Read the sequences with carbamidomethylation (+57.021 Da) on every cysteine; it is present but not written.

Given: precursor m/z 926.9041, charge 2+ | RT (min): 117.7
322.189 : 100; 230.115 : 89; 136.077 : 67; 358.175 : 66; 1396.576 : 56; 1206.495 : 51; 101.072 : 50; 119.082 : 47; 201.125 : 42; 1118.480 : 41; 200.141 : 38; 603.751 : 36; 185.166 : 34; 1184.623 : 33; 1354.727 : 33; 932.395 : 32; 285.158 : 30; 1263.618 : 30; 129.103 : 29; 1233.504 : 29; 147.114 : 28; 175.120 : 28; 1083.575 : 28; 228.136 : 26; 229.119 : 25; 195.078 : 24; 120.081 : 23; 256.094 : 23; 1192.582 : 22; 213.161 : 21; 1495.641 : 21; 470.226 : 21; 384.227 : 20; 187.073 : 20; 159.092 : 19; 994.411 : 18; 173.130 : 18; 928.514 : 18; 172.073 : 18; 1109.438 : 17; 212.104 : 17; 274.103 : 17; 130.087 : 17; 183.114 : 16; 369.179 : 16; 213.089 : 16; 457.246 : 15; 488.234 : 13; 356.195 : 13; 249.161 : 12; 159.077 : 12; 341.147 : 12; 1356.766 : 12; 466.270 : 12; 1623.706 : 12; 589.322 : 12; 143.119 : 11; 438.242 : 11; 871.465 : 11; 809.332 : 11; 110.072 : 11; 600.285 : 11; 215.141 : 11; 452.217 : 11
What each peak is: 175.120 = y1 +R, 322.189 = y2 +F, 600.285 = y4 +YD, 932.395 = y7 +SNM, 1118.480 = y8 +W, 1233.504 = y9 +D, 1396.576 = y10 +Y, 1495.641 = y11 +V, 1623.706 = y12 +Q, 230.115 = b2 +TQ, 358.175 = b3 +Q, 457.246 = b4 +V, 212.104 = b2-H2O, 213.089 = b2-NH3, 341.147 = b3-NH3, 356.195 = internal QQV, 101.072 = imm. Q, 120.081 = imm. F, 136.077 = imm. Y, 159.092 = imm. W
Sequence: TQQVYDWSNMYDFR
Confidence: high, 99%
Theoretical neutral mass: 1851.7886 Da
Precursor mass error: +2.7 ppm
Share of listed intensity explained: 42%
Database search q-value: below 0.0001
Order taken from the database: T1-Q2, S8-M10, Y11-D12
Apparently also in the isolation window: LVNGLGLTGTTASSLTAFK (2+), giving 147.114 = y1, 213.161 = b2, 384.227 = b4, 466.270 = y4, 1083.575 = y11, 1184.623 = y12, 1354.727 = y14

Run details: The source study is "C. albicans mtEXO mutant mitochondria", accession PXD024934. Origin (species): Candida albicans. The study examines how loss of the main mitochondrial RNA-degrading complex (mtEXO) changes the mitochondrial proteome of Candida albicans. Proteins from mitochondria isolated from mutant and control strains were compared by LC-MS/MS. Recorded for this sample: material: isolated mitochondria; extract: FASP trypsin digest. The digest was prepared with trypsin. The peptide ions were fragmented by HCD; the mass spectrometer was LTQ Orbitrap Elite.